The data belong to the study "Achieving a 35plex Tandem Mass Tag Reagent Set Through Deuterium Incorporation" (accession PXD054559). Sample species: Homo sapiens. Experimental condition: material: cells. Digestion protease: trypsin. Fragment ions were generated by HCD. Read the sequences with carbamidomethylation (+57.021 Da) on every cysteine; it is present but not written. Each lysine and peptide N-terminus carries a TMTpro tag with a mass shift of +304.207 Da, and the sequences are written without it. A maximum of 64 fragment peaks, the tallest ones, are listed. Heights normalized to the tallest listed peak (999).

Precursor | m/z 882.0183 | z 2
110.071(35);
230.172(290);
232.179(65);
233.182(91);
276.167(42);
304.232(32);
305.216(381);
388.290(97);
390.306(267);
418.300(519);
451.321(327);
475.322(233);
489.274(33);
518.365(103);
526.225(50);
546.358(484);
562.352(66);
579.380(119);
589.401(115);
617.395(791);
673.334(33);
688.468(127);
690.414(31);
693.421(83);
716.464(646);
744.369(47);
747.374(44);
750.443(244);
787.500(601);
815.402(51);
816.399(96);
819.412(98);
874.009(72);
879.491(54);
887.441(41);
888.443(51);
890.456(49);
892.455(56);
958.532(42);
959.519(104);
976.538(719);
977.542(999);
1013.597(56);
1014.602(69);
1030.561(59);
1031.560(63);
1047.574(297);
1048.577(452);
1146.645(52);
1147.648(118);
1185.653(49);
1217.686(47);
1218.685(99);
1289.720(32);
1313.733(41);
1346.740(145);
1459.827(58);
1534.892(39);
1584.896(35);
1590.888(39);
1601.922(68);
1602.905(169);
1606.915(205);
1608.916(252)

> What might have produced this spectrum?
LGAAVAPEGNQK
Estimated confidence: 99%

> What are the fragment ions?
b4 = 617.395; y6 = 976.538; b5 = 716.464; b6 = 787.500; b1 = 418.300; b3 = 546.358; tag ion = 305.216; y1 = 451.321; y7 = 1047.574; a1 = 390.306; y4 = 750.443; b2 = 475.322; a5 = 688.468; y2 = 579.380; a4 = 589.401; y6-NH3 = 959.519; a3 = 518.365; y3 = 693.421; b8 isotope = 1014.602; y2-NH3 = 562.352; b8 = 1013.597; y5 = 879.491; y8 = 1146.645; internal PEGNQ = 526.225; y9 = 1217.686; y6-H2O = 958.532